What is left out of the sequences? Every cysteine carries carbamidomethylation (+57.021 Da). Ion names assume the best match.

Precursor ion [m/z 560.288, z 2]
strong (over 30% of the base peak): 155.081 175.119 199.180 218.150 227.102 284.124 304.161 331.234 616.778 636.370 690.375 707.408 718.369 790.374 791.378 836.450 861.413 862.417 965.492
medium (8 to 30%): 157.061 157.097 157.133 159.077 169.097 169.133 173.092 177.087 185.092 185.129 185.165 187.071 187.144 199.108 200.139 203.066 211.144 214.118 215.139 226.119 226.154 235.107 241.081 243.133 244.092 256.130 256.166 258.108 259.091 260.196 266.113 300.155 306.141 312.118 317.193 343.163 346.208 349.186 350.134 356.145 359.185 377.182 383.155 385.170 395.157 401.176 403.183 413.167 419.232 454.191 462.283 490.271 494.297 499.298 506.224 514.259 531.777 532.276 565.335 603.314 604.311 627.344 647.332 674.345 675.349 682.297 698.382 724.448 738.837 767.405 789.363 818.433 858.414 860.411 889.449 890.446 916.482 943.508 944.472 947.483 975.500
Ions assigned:
218.150	y2
331.234	y3
494.297	y4
565.335	y5
636.370	y6
707.408	y7
836.450	y8
965.492	y9
531.777	y10 2+
155.081	b2
284.124	b3
413.167	b4
200.139	y2-H2O
690.375	y7-NH3
818.433	y8-H2O
947.483	y9-H2O
266.113	b3-H2O
395.157	b4-H2O
256.130	a3
385.170	a4
214.118	AAA internal
343.163	EAAA internal
356.145	PEE internal
377.182	AAAY internal
Candidates:
1. GPEEAAAYIAK: 0.99
Formula: C50H78N12O17
Matched intensity: 34%
Backbone bonds with an ion: 9 of 10
Protein match: Aspartyl/glutamyl-tRNA(Asn/Gln) amidotransferase subunit B (gatB, Q5LPK1)
Protein positions: 180-190
Measured neutral mass: 1118.561 Da
Order not fixed by the main ion series: A10-K11

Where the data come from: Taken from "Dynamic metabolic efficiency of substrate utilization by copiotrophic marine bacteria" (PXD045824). The study's record names Alteromonas macleodii and Ruegeria pomeroyi DSS-3. Conditions of this sample: strain: DSS-3; material: cells; medium: acetate. Protease for the digest: trypsin. Spectrometer: Orbitrap Fusion.